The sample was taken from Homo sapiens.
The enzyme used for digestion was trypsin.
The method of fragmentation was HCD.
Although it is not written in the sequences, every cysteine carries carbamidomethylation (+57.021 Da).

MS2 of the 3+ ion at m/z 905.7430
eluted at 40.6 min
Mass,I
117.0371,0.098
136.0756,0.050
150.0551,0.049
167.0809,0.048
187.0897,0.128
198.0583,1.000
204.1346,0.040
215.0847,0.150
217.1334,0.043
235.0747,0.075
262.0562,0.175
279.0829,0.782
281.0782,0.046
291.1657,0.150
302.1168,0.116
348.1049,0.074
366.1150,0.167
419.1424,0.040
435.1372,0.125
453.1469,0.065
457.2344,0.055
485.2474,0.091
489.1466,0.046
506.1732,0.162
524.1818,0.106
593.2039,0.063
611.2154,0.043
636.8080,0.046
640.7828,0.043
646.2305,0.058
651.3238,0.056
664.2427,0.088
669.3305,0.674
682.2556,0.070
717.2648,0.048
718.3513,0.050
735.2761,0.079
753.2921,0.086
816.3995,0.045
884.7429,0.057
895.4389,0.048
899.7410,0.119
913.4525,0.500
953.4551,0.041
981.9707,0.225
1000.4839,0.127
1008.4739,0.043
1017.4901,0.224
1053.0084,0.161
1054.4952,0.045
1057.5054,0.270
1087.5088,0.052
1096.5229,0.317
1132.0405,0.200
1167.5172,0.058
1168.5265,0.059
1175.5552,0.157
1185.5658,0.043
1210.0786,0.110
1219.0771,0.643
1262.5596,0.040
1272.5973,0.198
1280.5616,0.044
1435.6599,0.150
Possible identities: {"M[Oxidation]MSSASAAGTQQIYSQGSPFPSGHSGK": 0.50, "MM[Oxidation]SSASAAGTQQIYSQGSPFPSGHSGK": 0.45}
Protein match: Aryl hydrocarbon receptor nuclear translocator 2 (ARNT2, Q9HBZ2) | Organism: Homo sapiens | Neutral mass: 2714.207 Da
Peak assignments, assuming the first:
136.08 Y immonium
204.13 y(2)
215.08 b(2)-CH4SO
279.08 b(2)
291.17 y(3)
302.12 b(3)-CH4SO
348.10 b(3)-H2O
366.12 b(3)
435.14 b(4)-H2O
453.15 b(4)
457.23 y(9)²⁺
485.25 y(5)
506.17 b(5)-H2O
524.18 b(5)
593.20 b(6)-H2O
611.22 b(6)
636.81 y(13)²⁺
651.32 y(7)-H2O
664.24 b(7)-H2O
669.33 y(7)
682.26 b(7)
735.28 b(8)-H2O
753.29 b(8)
816.40 y(8)
895.44 y(9)-H2O
899.74 precursor-H2O³⁺
913.45 y(9)
953.46 y(18)²⁺
981.97 y(19)²⁺
1000.48 y(10)
1008.47 y(20)-H2O²⁺
1017.49 y(20)²⁺
1053.01 y(21)²⁺
1057.51 y(11)
1087.51 y(22)-H2O²⁺
1096.52 y(22)²⁺
1132.04 y(23)²⁺
1175.56 y(24)²⁺
1185.57 y(12)
1210.08 y(25)-H2O²⁺
1219.08 y(25)²⁺
1262.56 b(13)-H2O
1272.60 y(13)
1280.56 b(13)
1435.66 y(14)